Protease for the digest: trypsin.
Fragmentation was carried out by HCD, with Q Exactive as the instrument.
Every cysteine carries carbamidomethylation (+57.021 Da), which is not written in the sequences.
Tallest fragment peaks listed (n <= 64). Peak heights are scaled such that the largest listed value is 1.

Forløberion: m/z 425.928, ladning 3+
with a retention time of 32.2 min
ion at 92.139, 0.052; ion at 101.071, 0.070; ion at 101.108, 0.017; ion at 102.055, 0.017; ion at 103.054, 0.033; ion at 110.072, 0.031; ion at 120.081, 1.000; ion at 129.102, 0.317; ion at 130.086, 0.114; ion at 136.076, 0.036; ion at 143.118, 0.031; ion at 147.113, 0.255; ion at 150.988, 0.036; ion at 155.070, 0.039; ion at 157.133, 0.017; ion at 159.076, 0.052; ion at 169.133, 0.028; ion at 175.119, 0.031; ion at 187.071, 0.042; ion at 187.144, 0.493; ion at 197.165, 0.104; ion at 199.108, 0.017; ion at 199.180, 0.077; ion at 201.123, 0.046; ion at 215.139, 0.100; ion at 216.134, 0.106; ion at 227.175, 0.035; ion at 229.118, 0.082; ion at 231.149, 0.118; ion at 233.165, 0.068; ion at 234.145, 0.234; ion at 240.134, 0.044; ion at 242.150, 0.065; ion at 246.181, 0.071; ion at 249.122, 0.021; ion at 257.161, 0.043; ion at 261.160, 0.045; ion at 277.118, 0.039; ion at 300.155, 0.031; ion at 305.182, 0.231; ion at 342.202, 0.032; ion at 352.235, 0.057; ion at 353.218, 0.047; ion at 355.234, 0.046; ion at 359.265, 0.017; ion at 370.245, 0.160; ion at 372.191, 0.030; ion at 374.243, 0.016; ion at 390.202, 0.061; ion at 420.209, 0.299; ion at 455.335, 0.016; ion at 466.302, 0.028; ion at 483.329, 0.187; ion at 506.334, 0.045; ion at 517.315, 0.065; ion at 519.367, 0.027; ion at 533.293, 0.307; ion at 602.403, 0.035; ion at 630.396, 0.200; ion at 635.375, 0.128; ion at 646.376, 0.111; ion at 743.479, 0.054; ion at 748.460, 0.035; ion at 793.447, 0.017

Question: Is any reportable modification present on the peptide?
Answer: The answer is no.

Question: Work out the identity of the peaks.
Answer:
  147.113 y1
  234.145 y2
  305.182 y3
  420.209 y4
  533.293 y5
  646.376 y6
  793.447 y7
  257.161 b2
  370.245 b3
  483.329 b4
  630.396 b5
  743.479 b6
  129.102 y1-H2O
  130.086 y1-NH3
  216.134 y2-H2O
  240.134 b2-NH3
  120.081 b2-H2O++
  352.235 b3-H2O
  353.218 b3-NH3
  466.302 b4-NH3
  233.165 b4-H2O++
  101.108 a1
  455.335 a4
  602.403 a5
  159.076 int(AS)
  187.071 int(DA)
  199.180 int(II-CO)
  201.123 int(LD-CO)
  227.175 int(II)
  229.118 int(LD)
  242.150 int(QI)
  261.160 int(IF)
  300.155 int(LDA)
  342.202 int(LLD)
  355.234 int(QII)
  374.243 int(IIF)
  101.071 imm. Q

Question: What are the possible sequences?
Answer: KQIIFLLDASK, 99%

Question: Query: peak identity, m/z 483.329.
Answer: The ion observed at m/z 483.329 is b4. It represents the first 4 residues (KQII), charge 1+.

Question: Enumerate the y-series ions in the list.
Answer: y1, y2, y3, y4, y5, y6 and y7.

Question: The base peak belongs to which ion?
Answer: Peak at m/z 120.081, assigned b2-H2O++: the first 2 residues (KQ), charge 2+ after loss of water.

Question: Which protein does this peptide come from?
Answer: von Willebrand factor type A domain protein (RIL182_02788, C7GEF2), residues 41 to 51.